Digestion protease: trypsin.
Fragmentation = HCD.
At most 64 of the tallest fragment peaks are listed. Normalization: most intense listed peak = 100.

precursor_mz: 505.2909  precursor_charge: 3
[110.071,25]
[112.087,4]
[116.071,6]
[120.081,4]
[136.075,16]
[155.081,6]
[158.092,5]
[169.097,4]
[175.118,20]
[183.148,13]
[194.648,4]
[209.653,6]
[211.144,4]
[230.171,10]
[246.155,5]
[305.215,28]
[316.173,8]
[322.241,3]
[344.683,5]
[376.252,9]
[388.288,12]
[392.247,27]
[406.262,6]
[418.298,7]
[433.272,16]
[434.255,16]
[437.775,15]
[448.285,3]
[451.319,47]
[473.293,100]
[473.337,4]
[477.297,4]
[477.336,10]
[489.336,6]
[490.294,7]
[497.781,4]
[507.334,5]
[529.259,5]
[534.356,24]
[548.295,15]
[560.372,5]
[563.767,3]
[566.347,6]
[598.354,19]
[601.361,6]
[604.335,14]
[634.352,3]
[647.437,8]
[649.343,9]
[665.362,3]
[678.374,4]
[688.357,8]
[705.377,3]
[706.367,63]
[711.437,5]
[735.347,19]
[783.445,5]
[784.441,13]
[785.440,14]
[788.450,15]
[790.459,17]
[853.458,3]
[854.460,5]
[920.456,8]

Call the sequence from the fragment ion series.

The neutral mass is 1512.851 Da for the 3+ precursor at m/z 505.2909.

y ladder, read from the C-terminal end, beginning with water plus a proton (19.018):
y1 451.319: +432.301 = K(+304.21)
y2 598.354: +147.035 = M(+15.99)
y3 711.437: +113.083 = L/I
Delta (MH+ - last y): 802.42 = a gap, not read here

b series, read from the N-terminus, beginning at a proton (1.007):
b1 433.272: +432.265 = Q with the terminal +304.21
b2 548.295: +115.023 = D
b3 649.343: +101.048 = T
b4 706.367: +57.024 = G

Across the two ladders, b 706.367 to the complement of y 711.437: 97.06 = P

The peptide assignment is (+304.21)-QDTGPLM(+15.99)K(+304.21), for which the calculated mass is 1512.847 Da. The ladders do not distinguish L from I.

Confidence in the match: confident, 99%
Annotation: [(451.319, "y1"), (598.354, "y2"), (711.437, "y3"), (433.272, "b1"), (548.295, "b2"), (649.343, "b3"), (706.367, "b4"), (534.356, "y2-CH4SO"), (647.437, "y3-CH4SO"), (688.357, "b4-H2O"), (678.374, "a4"), (305.215, "intact tag")]